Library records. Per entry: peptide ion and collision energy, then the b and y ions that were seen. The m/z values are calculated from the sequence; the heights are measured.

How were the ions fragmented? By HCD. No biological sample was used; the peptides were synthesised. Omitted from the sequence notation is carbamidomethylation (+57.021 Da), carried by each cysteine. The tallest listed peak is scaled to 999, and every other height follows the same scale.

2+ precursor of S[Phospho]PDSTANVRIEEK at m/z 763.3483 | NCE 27
147.113	60	y1+
265.058	40	b2+
276.155	150	y2+
380.085	30	b3+
405.198	30	y3+
467.117	20	b4+
518.282	40	y4+
530.293	10	y9++
573.809	440	y10++
631.323	330	y11++
674.383	90	y5+
679.849	999	y12++
690.296	10	b12++
773.452	50	y6+
887.495	90	y7+
958.532	120	y8+
1008.415	10	b9+
1059.579	100	y9+
1121.499	10	b10+
1146.611	260	y10+
1250.541	40	b11+
1261.638	30	y11+
1379.584	20	b12+

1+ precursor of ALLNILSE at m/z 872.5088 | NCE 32
148.060	10	y1+
185.128	280	b2+
235.092	70	y2+
298.213	340	b3+
348.177	60	y3+
412.255	999	b4+
461.261	20	y4+
525.340	629	b5+
638.424	90	b6+
725.456	20	b7+

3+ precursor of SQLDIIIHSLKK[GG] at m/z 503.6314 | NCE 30
216.098	639	b2+
261.156	160	y1+
329.182	40	b3+
363.716	110	y5++
389.251	80	y2+
420.259	90	y6++
444.209	20	b4+
476.801	160	y7++
502.335	50	y3+
504.280	40	b9++
533.343	190	y8++
557.293	10	b5+
589.367	220	y4+
590.856	410	y9++
647.398	999	y10++
726.426	410	y5+
839.510	240	y6+
952.594	90	y7+
1065.678	10	y8+

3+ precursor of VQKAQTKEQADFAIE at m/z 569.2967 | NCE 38
148.060	999	y1+
228.134	400	b2+
261.145	240	y2+
356.229	40	b3+
427.266	120	b4+
457.259	20	b8++
521.288	30	b9++
555.325	70	b5+
556.807	60	b10++
614.320	190	b11++
656.373	50	b6+
687.854	50	b12++
723.373	20	b13++
913.510	20	b8+
1041.569	20	b9+
1112.606	20	b10+
1227.633	10	b11+

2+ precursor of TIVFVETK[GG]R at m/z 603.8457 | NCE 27
175.119	40	y1+
215.139	689	b2+
314.207	320	b3+
373.711	30	y5++
417.257	30	y2+
447.246	90	y6++
461.276	100	b4+
496.780	290	y7++
518.305	150	y3+
553.322	10	y8++
560.344	30	b5+
647.347	509	y4+
746.416	609	y5+
893.484	999	y6+
992.552	829	y7+

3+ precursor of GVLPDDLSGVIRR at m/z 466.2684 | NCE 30
157.097	70	b2+
270.181	30	b3+
344.217	10	y6++
400.759	100	y7++
458.272	140	y8++
515.786	110	y9++
564.312	999	y10++
620.854	220	y11++
670.388	10	y12++

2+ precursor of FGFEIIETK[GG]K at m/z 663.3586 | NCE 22
147.113	90	y1+
205.097	80	b2+
352.166	180	b3+
389.251	80	y2+
481.208	420	b4+
487.779	30	y7++
490.298	240	y3+
561.314	350	y8++
589.824	190	y9++
594.292	529	b5+
619.341	569	y4+
707.376	240	b6+
732.425	999	y5+
836.419	140	b7+
845.509	509	y6+
937.467	40	b8+
974.552	380	y7+
1121.620	50	y8+
1178.642	50	y9+
1179.604	150	b9+

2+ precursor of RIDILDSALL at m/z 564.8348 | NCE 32
132.102	110	y1+
245.186	170	y2+
306.197	40	b5++
363.711	20	b6++
385.219	40	b3+
407.227	20	b7++
498.303	120	b4+
611.388	90	b5+
726.414	210	b6+
813.446	250	b7+
884.484	999	b8+
997.568	190	b9+

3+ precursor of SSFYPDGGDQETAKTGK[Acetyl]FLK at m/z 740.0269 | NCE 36
147.113	340	y1+
175.071	170	b2+
260.197	320	y2+
322.140	350	b3+
407.265	280	y3+
518.313	30	y9++
577.371	80	y4+
582.835	40	y10++
634.392	330	y5+
646.864	150	y11++
704.378	70	y12++
732.888	110	y13++
735.440	669	y6+
761.399	649	y14++
818.912	529	y15++
863.535	420	y7+
867.439	999	y16++
934.572	460	y8+
948.971	80	y17++
1035.620	529	y9+
1164.662	350	y10+
1292.721	120	y11+
1407.748	30	y12+
1521.791	50	y14+
1636.818	50	y15+

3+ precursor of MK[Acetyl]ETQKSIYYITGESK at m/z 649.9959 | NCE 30
147.113	180	y1+
234.145	250	y2+
394.702	50	b6++
420.209	420	y4+
438.218	160	b7++
521.257	799	y5+
634.341	759	y6+
788.397	70	b6+
797.404	729	y7+
875.429	280	b7+
960.467	999	y8+
988.513	320	b8+
1073.551	90	y9+
1151.577	150	b9+
1160.583	50	y10+
1314.640	50	b10+

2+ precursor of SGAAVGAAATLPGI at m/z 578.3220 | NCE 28
132.102	40	y1+
145.061	10	b2+
189.123	30	y2+
216.098	50	b3+
286.176	999	y3+
287.135	90	b4+
386.203	80	b5+
399.260	50	y4+
443.225	10	b6+
514.262	40	b7+
571.345	20	y6+
585.299	40	b8+
656.336	40	b9+
757.384	40	b10+
770.441	10	y9+
870.468	30	b11+